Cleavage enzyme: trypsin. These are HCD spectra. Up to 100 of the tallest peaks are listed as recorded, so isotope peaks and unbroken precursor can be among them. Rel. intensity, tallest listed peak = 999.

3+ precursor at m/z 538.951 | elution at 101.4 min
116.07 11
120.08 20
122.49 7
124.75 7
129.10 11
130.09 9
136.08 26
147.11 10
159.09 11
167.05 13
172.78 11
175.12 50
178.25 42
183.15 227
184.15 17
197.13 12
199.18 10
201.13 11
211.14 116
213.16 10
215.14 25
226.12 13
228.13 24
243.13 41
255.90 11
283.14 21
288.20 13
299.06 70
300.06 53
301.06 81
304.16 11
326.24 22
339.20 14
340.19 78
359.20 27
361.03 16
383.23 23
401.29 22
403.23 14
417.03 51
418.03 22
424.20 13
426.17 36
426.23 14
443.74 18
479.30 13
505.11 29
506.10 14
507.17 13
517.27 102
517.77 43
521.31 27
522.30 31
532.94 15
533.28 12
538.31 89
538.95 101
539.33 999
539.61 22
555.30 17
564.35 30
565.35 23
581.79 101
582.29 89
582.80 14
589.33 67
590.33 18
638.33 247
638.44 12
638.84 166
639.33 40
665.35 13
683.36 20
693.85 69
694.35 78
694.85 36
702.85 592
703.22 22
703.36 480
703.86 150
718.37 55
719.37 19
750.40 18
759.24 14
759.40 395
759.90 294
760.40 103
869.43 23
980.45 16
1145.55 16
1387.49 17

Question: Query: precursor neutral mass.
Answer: From (m/z − 1.00728) × 3 we get 1613.831 Da.

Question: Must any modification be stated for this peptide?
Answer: Negative.

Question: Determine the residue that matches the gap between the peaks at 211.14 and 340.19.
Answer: Difference 129.05, in line with glutamate (E) (residue mass 129.04).

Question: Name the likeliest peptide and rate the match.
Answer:
1) PLEIEFWQGRPSR (prob. 0.99)

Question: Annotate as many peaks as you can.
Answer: y1 175.12, y3 359.20, y7^2 443.74, y8^2 517.27, y9^2 581.79, y10^2 638.33, y11^2 702.85, y12^2 759.40, b2 211.14, b3 340.19, y5-NH3 555.30, y6-NH3 683.36, y9-NH3 1145.55, y11-H2O^2 693.85, y12-H2O^2 750.40, a2 183.15, prec-H2O^3 532.94, prec^3 538.95, int(LE-CO) 215.14, int(LE) 243.13, Imm-F 120.08, Imm-W 159.09, a2 isotope 184.15, y8^2 isotope 517.77, prec-H2O^3 isotope 533.28, y9^2 isotope 582.29, y9^2 2nd isotope 582.80, y10^2 isotope 638.84, y10^2 2nd isotope 639.33, y11-H2O^2 isotope 694.35, y11-H2O^2 2nd isotope 694.85, y11^2 isotope 703.36, y11^2 2nd isotope 703.86, y12^2 isotope 759.90, y12^2 2nd isotope 760.40